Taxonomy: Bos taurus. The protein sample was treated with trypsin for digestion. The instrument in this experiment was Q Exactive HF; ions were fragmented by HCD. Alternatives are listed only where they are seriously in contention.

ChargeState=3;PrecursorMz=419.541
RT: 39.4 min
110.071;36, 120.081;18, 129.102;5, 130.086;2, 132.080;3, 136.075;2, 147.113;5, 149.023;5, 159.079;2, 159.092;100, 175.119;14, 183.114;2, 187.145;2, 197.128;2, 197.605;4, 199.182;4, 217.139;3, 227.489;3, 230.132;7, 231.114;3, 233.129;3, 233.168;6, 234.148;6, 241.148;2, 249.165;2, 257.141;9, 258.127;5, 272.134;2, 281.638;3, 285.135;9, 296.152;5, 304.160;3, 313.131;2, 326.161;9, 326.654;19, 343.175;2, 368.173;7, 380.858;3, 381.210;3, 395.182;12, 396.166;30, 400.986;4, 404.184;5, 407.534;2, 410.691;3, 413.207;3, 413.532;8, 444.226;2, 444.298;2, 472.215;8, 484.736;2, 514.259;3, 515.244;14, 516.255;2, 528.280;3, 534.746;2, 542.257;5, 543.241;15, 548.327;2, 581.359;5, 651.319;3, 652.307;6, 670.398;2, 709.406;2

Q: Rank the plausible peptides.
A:
* RDAEAWFFSK (0.99)

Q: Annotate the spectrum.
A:
120.081 → imm. F
129.102 → y1-H2O
130.086 → y1-NH3
147.113 → y1
159.092 → imm. W
234.148 → y2
272.134 → b2
343.175 → b3
381.210 → y3
413.532 → p-H2O+++
472.215 → b4
484.736 → y8-NH3++
528.280 → y4

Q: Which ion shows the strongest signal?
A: Peak m/z 159.092 -> imm. W: the immonium ion of tryptophan.

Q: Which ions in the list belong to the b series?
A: b2, b3 and b4.

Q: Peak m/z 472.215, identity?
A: m/z 472.215 is identified as b4, representing the first 4 residues (RDAE), charge 1+.